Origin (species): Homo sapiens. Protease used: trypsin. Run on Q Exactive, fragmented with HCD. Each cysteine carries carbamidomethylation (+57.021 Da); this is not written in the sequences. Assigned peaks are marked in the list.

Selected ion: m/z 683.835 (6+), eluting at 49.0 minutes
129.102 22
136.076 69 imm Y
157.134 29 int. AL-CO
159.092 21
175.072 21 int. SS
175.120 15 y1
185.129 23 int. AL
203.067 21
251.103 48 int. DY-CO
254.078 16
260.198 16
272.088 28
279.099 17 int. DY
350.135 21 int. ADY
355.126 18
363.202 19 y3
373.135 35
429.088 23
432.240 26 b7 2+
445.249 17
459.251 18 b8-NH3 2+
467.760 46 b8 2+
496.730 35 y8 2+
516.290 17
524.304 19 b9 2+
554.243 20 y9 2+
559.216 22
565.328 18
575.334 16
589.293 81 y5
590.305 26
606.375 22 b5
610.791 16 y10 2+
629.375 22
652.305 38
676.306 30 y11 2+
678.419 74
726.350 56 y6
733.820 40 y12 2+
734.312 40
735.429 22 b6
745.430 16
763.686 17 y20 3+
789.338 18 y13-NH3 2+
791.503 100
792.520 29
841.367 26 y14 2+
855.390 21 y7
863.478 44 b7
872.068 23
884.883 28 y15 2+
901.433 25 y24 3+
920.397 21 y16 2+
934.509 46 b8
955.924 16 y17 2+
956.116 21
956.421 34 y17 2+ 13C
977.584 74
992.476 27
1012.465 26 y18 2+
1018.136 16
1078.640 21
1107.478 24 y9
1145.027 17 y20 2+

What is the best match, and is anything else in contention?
{"KHQVLEQALADYAQTIHQLAASSQDMIDHEHPESTR": "99%"}